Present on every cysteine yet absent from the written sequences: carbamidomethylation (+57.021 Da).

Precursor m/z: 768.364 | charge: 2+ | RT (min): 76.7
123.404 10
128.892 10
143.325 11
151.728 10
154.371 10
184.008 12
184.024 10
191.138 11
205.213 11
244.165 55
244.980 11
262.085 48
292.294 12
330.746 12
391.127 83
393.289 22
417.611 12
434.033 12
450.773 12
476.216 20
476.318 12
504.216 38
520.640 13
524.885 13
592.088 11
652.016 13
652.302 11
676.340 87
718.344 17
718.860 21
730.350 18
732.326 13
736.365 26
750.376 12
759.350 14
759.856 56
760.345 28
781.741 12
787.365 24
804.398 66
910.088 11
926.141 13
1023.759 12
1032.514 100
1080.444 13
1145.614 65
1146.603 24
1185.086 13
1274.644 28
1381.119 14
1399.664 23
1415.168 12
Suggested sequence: M[+15.9949]NEIK[+100.0160]QGNFNPK
Assignment confidence: confident
Could also be: none
Modifications: oxidation on M1 and succinylation on K5 | Theoretical neutral mass: 1534.7086 Da | Explained intensity: 59% | Backbone bonds with an ion: 6 of 11 | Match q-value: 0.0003 | From protein: Ribosome-recycling factor, mitochondrial (RRF1, P38771) | Location: 70-81 | Measured neutral mass: 1534.713 Da | Residues whose order the peaks leave open: M1-N2, G7-N10, P11-K12
Fragment matches: y(2) at 244.165; y(6) at 676.340; y(7) at 804.398; y(8) at 1032.514; y(9) at 1145.614; y(10) at 1274.644; b(2) at 262.085; b(3) at 391.127; b(4) at 504.216; b(5) at 732.326; y(7)-NH3 at 787.365; a(4) at 476.216; precursor-CH4SO++ at 736.365; precursor-H2O++ at 759.350; precursor-NH3++ at 759.856

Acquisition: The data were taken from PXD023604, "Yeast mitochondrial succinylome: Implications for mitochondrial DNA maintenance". Sample: Saccharomyces cerevisiae. Mitoplast proteins acetone-precipitated, reduced, alkylated, trypsin-digested, oxidised with H2O2, C18 SPE; 5% kept for protein background, 95% enriched with anti-succinyllysine antibody resin; LC-MS/MS on LTQ Orbitrap Elite. Experimental condition: material: mitochondria (mitoplasts); genotype: wild type; extract: anti-succinyllysine enrichment. The protein sample was treated with trypsin for digestion. The measurements used LTQ Orbitrap Elite as the mass spectrometer and HCD for fragmentation.